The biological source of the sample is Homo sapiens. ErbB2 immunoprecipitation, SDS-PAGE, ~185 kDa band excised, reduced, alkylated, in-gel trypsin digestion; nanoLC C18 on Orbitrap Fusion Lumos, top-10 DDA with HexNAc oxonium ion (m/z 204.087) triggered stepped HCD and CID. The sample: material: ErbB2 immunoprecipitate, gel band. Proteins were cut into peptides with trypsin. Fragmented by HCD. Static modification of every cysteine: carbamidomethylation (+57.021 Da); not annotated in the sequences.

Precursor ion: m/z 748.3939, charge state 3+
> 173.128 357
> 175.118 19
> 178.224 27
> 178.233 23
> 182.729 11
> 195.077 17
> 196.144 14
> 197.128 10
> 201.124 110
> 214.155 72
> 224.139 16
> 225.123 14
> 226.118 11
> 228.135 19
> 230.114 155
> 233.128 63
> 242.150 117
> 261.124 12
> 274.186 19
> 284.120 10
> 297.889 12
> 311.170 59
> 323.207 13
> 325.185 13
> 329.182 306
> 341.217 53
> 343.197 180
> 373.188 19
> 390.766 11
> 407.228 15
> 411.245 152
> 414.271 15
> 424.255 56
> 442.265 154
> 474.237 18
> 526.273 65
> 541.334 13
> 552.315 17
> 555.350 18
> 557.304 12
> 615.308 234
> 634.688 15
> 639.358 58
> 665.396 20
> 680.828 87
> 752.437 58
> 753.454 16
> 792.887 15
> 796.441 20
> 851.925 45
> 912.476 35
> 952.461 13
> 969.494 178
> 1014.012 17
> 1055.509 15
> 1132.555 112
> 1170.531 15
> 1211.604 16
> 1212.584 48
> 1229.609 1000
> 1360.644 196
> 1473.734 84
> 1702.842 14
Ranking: {"TVQLVTQLMPYGCLLDHVR": "99%"}
Elemental formula: C99H163N27O28S2
Mass error: -0.2 ppm
Matched intensity: 92%
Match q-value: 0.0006
Protein match: Receptor tyrosine-protein kinase erbB-2 (ERBB2, P04626)
Precursor neutral mass: 2242.160 Da
Termini: one end was not made by the enzyme
Residues whose order the peaks leave open: T1-V2, T6-Q7
What each peak is:
mz,ion
173.128,a2
175.118,y1
201.124,b2
214.155,int. QL-CO
228.135,int. VQ
230.114,int. TQ
233.128,int. PY-CO
242.150,int. QL
261.124,int. PY
274.186,y2
311.170,b3-H2O
325.185,int. TQL-H2O
329.182,b3
341.217,int. VQL
343.197,int. TQL
373.188,int. QLM
411.245,y3
414.271,a4
424.255,b4-H2O
442.265,b4
474.237,int. TQLM
526.273,y4
541.334,b5
615.308,y10 2+
639.358,y5
680.828,y11 2+
752.437,y6
792.887,y13-NH3 2+
851.925,y14 2+
912.476,y7
952.461,y8-NH3
969.494,y8
1132.555,y9
1211.604,y10-H2O
1212.584,y10-NH3
1229.609,y10
1360.644,y11
1473.734,y12
1702.842,y14